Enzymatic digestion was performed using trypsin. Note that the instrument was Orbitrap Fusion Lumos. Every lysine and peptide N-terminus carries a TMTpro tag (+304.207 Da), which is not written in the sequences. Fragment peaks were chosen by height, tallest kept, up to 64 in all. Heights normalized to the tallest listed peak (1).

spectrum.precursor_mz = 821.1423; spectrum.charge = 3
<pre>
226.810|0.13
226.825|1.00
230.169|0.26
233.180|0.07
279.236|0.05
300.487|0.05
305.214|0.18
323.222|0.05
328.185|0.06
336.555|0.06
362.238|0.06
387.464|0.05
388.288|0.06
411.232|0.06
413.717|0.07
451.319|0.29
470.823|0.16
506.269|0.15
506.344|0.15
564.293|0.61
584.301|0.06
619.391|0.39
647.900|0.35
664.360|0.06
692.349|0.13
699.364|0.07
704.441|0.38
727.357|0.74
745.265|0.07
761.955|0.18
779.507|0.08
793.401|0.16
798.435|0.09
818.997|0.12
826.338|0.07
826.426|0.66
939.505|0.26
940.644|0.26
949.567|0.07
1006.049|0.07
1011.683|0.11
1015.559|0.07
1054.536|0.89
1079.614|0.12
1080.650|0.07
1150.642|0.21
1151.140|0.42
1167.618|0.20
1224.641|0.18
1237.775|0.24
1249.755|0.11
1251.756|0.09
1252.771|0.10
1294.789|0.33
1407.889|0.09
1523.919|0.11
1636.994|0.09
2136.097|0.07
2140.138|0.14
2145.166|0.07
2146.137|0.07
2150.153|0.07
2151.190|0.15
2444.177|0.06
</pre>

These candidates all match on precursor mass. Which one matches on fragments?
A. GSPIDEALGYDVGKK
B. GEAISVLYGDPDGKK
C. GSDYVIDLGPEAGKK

Candidate C, GSDYVIDLGPEAGKK.

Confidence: very high
Peak labels:
1054.536,b7
727.357,b4
826.426,b5
564.293,b3
619.391,y6++
704.441,y8++
647.900,y7++
1294.789,y7
451.319,y1
940.644,y3
939.505,b6
1237.775,y6
1167.618,b8
761.955,y9++
1224.641,b9
305.214,tag ion
470.823,y3++
506.344,y4++
1011.683,y4
798.435,a5
1407.889,y8
949.567,y12++
1006.049,b14++
699.364,a4
362.238,b1
328.185,internal-VID